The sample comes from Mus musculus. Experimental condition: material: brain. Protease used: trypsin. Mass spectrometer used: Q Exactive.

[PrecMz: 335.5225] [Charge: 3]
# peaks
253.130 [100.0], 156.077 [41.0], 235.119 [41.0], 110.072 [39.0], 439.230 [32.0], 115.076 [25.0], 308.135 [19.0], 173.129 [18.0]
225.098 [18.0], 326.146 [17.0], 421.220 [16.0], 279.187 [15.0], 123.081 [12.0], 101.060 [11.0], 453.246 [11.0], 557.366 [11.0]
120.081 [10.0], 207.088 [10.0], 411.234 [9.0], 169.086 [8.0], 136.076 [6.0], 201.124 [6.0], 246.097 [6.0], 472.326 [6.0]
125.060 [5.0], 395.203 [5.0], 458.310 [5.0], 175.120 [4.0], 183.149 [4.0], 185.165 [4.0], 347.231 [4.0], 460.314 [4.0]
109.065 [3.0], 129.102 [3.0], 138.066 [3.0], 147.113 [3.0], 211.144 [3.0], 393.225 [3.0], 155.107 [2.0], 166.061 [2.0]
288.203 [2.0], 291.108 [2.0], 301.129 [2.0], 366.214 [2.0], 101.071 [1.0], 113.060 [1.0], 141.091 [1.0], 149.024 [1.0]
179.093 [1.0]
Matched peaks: 156.077 = y1+ +H, 253.130 = y2+ +P, 366.214 = y3+ +I, 453.246 = y4+ +S, 225.098 = b2+ +HS, 326.146 = b3+ +T, 439.230 = b4+ +L, 138.066 = y1-H2O+, 235.119 = y2-H2O+, 207.088 = b2-H2O+, 308.135 = b3-H2O+, 421.220 = b4-H2O+, 411.234 = a4+, 173.129 = internal IS-CO, 183.149 = internal IP-CO, 201.124 = internal IS, 211.144 = internal IP, 110.072 = immonium H
Top hit: HSTLISIPH
Estimated probability: 0.99
Elemental formula: C45H73N13O13 | Share of listed intensity explained: 70% | Bond coverage: 7 of 8 | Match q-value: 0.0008 | Observed mass: 1003.546 Da | Termini: one end was not made by the enzyme | Residues whose order the peaks leave open: H1-S2